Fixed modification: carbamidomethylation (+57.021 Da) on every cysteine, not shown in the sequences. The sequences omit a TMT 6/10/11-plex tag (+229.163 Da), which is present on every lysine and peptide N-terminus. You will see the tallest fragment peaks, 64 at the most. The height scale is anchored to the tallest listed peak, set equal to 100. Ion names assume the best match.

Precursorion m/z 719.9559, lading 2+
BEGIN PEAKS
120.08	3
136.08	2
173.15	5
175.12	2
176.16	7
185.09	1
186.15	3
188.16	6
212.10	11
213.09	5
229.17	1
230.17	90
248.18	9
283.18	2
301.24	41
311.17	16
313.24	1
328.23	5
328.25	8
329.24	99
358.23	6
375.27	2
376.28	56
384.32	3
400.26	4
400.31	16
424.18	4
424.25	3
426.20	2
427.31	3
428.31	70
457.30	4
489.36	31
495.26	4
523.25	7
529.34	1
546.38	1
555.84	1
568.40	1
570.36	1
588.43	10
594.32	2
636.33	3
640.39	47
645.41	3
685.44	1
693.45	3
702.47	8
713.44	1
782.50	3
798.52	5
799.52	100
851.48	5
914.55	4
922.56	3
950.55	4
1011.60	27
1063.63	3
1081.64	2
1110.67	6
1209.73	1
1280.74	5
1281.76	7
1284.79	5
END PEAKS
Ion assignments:
  376.28 y1
  489.36 y2
  588.43 y3
  702.47 y4
  799.52 y5
  400.26 y5++
  914.55 y6
  1011.60 y7
  1110.67 y8
  555.84 y8++
  329.24 b1
  428.31 b2
  640.39 b4
  851.48 b6
  950.55 b7
  1063.63 b8
  685.44 y4-NH3
  782.50 y5-NH3
  301.24 a1
  400.31 a2
  922.56 a7
  185.09 PD-CO internal
  212.10 PN internal
  213.09 PD internal
  311.17 PNV internal
  424.18 PDPN internal
  424.25 PNVI internal
  426.20 DPNV internal
  523.25 PDPNV internal
  636.33 PDPNVI internal
  230.17 tag ion
Call: VVPDPNVIK
How sure: 99%
PTMs: only the fixed ones | Elemental formula: C61[13C]8H117N13[15N]2O17 | Monoisotopic mass: 1437.8961 Da | Explained intensity: 86% | Order taken from the database: none

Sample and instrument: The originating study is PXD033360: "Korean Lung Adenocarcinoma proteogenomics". organism=Homo sapiens. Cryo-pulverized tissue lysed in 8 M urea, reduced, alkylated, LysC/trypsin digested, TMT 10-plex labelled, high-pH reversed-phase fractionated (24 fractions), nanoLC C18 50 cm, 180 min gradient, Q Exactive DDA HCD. Sample conditions: material: lung tissue; clinical group: never-smoker lung adenocarcinoma without EGFR or ALK alteration; extract: tryptic peptides, high-pH reversed-phase fraction, global proteome; fraction: 6. Enzymatic digestion was performed using trypsin. Tandem mass spectra were obtained on Q Exactive by means of HCD fragmentation.